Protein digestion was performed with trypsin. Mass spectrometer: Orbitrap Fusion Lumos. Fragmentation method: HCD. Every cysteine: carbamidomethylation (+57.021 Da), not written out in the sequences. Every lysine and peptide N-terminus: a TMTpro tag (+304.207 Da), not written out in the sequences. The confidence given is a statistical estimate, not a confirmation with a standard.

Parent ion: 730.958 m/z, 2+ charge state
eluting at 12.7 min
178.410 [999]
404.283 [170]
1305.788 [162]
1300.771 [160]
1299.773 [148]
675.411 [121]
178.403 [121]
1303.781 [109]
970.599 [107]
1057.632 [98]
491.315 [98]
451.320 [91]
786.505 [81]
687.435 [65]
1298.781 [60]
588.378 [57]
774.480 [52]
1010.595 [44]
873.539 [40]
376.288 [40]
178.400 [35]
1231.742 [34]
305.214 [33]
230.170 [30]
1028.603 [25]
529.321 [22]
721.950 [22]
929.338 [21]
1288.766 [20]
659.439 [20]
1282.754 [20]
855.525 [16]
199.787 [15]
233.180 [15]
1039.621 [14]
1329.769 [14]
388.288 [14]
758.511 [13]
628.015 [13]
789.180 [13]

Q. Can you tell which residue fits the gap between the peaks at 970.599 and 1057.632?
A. Here the gap is 87.033, a match for serine (S) with its residue mass of 87.032.

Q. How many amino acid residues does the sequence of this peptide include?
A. 8 amino acid residues.

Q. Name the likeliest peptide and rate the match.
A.
1. VSPVVSHK: very high, 99%

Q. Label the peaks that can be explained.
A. 305.214 whole tag | 376.288 a1 | 404.283 b1 | 451.320 y1 | 491.315 b2 | 529.321 y7(2+) | 659.439 a4 | 675.411 y3 | 687.435 b4 | 721.950 prec-H2O(2+) | 758.511 a5 | 774.480 y4 | 786.505 b5 | 855.525 b6-H2O | 873.539 b6 | 970.599 y6 | 1010.595 b7 | 1039.621 y7-H2O | 1057.632 y7

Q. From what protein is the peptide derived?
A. Integrin alpha-V (ITGAV, P06756), residues 756 to 763.